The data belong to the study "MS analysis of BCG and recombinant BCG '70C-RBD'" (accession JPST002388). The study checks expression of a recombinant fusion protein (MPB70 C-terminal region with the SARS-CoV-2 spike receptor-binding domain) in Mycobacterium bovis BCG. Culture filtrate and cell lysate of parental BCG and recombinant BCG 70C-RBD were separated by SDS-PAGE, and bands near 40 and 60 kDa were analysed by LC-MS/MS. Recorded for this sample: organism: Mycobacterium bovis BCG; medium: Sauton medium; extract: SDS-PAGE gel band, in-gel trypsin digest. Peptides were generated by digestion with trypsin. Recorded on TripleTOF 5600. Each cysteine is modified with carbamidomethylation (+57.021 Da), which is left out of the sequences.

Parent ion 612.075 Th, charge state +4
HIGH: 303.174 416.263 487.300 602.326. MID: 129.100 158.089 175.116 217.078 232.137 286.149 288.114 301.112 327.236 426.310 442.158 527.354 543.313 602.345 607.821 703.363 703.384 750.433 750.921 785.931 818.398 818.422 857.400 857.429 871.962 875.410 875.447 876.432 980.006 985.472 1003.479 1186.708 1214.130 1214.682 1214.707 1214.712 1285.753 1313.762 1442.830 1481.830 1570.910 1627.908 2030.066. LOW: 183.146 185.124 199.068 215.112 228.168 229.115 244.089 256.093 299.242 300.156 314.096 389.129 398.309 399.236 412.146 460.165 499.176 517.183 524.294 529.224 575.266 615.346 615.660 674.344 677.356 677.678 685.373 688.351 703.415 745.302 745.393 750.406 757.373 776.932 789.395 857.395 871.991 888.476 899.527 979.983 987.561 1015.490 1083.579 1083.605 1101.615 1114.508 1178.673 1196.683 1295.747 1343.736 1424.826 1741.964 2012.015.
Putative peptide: KVVVTKDETTIVEGAGDTDAIAGR (very high, 99%)
Chemical formula: C103H177N29O39
Monoisotopic mass: 2444.2758 Da
Matched intensity: 64%
Backbone bonds with an ion: 19 of 23
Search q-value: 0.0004
Fragment annotation: y(1) 175.116, y(2) 232.137, y(3) 303.174, y(4) 416.263, y(5) 487.300, y(6) 602.326, y(7) 703.384, y(8) 818.398, y(9) 875.410, y(11) 1003.479, b(2) 228.168, b(3) 327.236, b(4) 426.310, b(5) 527.354, b(8) 899.527, b(10) 1101.615, b(11) 1214.707, b(12) 1313.762, b(13) 1442.830, b(14)++ 750.433, b(15)++ 785.931, b(15)+++ 524.294, b(16) 1627.908, b(17)++ 871.962, b(19)++ 980.006, b(20) 2030.066, b(20)+++ 677.356, y(1)-NH3 158.089, y(2)-NH3 215.112, y(3)-NH3 286.149, y(4)-NH3 399.236, y(7)-H2O 685.373, y(9)-H2O 857.400, y(11)-H2O 985.472, y(12)-H2O 1114.508, b(10)-H2O 1083.605, b(11)-H2O 1196.683, b(12)-H2O 1295.747, b(13)-H2O 1424.826, b(14)-H2O 1481.830, b(15)-H2O++ 776.932, b(20)-H2O 2012.015, a(3) 299.242, a(11) 1186.708, prec-NH3++++ 607.821, DAI internal 300.156, GAGD internal 301.112, GDTD internal 389.129